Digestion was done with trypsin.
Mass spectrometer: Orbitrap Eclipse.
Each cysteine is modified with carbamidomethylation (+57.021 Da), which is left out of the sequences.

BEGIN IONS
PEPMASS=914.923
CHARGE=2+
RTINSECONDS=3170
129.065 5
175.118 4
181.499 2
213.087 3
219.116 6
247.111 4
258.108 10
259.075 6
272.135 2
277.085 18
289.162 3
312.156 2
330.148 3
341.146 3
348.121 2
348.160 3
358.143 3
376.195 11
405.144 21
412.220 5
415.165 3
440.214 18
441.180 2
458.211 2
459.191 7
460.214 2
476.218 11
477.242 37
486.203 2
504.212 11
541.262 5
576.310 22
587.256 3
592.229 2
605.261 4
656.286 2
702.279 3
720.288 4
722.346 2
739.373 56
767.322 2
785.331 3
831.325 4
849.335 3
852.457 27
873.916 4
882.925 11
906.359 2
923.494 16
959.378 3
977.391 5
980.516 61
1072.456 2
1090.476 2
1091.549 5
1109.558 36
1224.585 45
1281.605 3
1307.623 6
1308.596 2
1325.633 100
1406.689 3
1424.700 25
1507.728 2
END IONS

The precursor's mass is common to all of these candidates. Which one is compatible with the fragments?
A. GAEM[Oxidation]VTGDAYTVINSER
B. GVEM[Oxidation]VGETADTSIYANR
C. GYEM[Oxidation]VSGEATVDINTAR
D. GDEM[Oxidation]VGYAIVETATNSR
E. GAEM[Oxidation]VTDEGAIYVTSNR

(E)
Series b and y, matched ions: 9 for A, 2 for B, 1 for C, 3 for D and 23 for E.

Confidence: 0.99
Explained peaks: b2+ = 129.065; y1+ = 175.118; internal M[Oxidation]V-CO = 219.116; internal M[Oxidation]V = 247.111; b3+ = 258.108; internal EM[Oxidation]-H2O = 259.075; y2-NH3+ = 272.135; internal EM[Oxidation] = 277.085; y2+ = 289.162; internal M[Oxidation]VT-H2O = 330.148; b4-CH4SO+ = 341.146; internal AEM[Oxidation] = 348.121; internal M[Oxidation]VT = 348.160; y3+ = 376.195; b4+ = 405.144; b5-CH4SO+ = 440.214; y4-NH3+ = 460.214; a5+ = 476.218; y4+ = 477.242; b5-H2O+ = 486.203; b5+ = 504.212; b6-CH4SO+ = 541.262; y5+ = 576.310; b6+ = 605.261; b7-CH4SO+ = 656.286; b7-H2O+ = 702.279; b7+ = 720.288; y6-NH3+ = 722.346; y6+ = 739.373; b8-CH4SO+ = 785.331; b8-H2O+ = 831.325; b8+ = 849.335; y7+ = 852.457; parent-CH4SO++ = 882.925; b9+ = 906.359; y8+ = 923.494; b10-H2O+ = 959.378; b10+ = 977.391; y9+ = 980.516; b11-H2O+ = 1072.456; b11+ = 1090.476; y10-H2O+ = 1091.549; y10+ = 1109.558; y11+ = 1224.585; y12-H2O+ = 1307.623; y12-NH3+ = 1308.596; y12+ = 1325.633; y13-H2O+ = 1406.689; y13+ = 1424.700